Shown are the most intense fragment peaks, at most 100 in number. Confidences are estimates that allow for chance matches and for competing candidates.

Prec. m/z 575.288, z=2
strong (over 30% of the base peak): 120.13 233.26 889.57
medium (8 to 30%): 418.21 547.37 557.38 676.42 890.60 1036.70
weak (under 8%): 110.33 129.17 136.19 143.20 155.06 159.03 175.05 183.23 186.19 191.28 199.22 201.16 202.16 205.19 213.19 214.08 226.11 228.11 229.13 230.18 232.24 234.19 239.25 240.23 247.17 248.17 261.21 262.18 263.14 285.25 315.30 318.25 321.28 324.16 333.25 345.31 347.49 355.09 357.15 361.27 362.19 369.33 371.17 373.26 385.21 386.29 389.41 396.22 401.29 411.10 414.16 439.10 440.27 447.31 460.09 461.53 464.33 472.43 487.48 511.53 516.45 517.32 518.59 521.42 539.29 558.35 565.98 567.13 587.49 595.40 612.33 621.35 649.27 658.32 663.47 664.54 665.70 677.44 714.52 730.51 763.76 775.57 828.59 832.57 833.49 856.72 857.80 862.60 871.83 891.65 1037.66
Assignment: LFGGVEEWGR (0.99)
Modified residues: none; Explained intensity: 56%; Backbone bonds with an ion: 8 of 9; Measured neutral mass: 1148.561 Da; Order not fixed by the main ion series: G9-R10
Peak annotations:
y8+: 889.57
a2+: 233.26
imm. F: 120.13
y8+ 13C: 890.60
y9+: 1036.70
y5+: 676.42
y3+: 418.21
y4+: 547.37
y5+ 13C: 677.44
y7+: 832.57
b2+: 261.21
y6+: 775.57
b3+: 318.25
y9+ 13C: 1037.66
y2+: 232.24
y7+ 13C: 833.49
b7-H2O+: 714.52
y5-H2O+: 658.32

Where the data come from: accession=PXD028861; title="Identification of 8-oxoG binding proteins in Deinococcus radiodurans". Source organism: Deinococcus radiodurans R1 = ATCC 13939 = DSM 20539. Sample conditions: strain: R1 (ATCC 13939); material: whole-cell lysate; genotype: wild type; treatment: 8-oxoG-modified RNA bait; medium: TGY; time: harvested at OD600 0.8; extract: RNA affinity pull-down eluate. The digest was prepared with trypsin. Ion dissociation was performed by HCD. Fragments were measured at unit resolution, so match them within 0.5 m/z.